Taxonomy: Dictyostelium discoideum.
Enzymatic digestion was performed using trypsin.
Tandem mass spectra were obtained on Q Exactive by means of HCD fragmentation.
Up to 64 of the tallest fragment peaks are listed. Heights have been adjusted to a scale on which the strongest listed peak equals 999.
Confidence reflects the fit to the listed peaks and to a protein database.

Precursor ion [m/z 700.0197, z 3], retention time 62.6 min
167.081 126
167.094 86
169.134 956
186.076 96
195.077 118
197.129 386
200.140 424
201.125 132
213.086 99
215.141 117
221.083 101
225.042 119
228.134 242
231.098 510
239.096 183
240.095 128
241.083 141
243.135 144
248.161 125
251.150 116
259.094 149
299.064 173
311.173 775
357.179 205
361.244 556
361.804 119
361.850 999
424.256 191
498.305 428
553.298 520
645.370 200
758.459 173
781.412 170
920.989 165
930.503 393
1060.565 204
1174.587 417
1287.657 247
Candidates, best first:
#1 EEPVNLELDEGDIFHLTK: 0.99
Mods: none
Molecular formula: C93H144N22O33
Theoretical neutral mass: 2097.0266 Da
Matched intensity: 48%
Backbone bonds with an ion: 9 of 17
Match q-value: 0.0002
Protein match: 32 kDa heat shock protein (hspC, P54658)
Residues: 12-29
Protein's organism: Dictyostelium discoideum
Interpreted peaks: 311.173 internal PVN | 361.244 y3 | 553.298 internal PVNLE | 231.098 a2 | 498.305 y4 | 1174.587 y10 | 930.503 y8 | 1287.657 y11 | 357.179 internal NLE | 645.370 y5 | 424.256 internal PVNL | 758.459 y6 | 259.094 b2 | 241.083 b2-H2O | 248.161 y2